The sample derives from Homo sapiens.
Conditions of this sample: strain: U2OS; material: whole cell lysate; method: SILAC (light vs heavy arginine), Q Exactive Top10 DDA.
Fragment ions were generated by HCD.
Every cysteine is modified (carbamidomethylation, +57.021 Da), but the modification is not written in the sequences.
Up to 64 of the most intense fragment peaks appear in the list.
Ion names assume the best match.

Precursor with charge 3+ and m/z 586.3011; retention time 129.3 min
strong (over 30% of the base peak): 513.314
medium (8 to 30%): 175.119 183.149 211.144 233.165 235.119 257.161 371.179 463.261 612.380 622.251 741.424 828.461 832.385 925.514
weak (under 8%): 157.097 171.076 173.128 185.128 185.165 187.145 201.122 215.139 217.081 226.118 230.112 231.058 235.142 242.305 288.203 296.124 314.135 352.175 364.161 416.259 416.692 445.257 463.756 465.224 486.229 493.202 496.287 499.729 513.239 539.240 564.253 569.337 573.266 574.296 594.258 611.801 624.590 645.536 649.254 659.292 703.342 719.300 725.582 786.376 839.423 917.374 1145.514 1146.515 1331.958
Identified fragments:
175.119 → y1 +R
288.203 → y2 +L
416.259 → y3 +Q
513.314 → y4 +P
257.161 → y4²⁺
612.380 → y5 +V
741.424 → y6 +E
828.461 → y7 +S
925.514 → y8 +P
463.261 → y8²⁺
211.144 → b2 +PL
445.257 → b4 +PH
574.296 → b5 +E
703.342 → b6 +E
352.175 → b6²⁺
832.385 → b7 +E
416.692 → b7²⁺
465.224 → b8²⁺ +P
1145.514 → b10 +SE
573.266 → b10²⁺
496.287 → y4-NH3
499.729 → b9-H2O²⁺
564.253 → b10-H2O²⁺
183.149 → a2
217.081 → SE internal
226.118 → PQ internal
235.119 → PH internal
296.124 → EPS-H2O internal
314.135 → EPS internal
364.161 → PHE internal
493.202 → PHEE internal
622.251 → PHEEE internal
719.300 → PHEEEP internal
1146.515 → b10 isotope
Possible sequences:
1. PLPHEEEPSEVPQLR, 99%
Explained intensity: 77%
Backbone bonds with an ion: 12 of 14
Species: Homo sapiens
Observed mass: 1755.881 Da
Order not fixed by the main ion series: P1-L2, P3-H4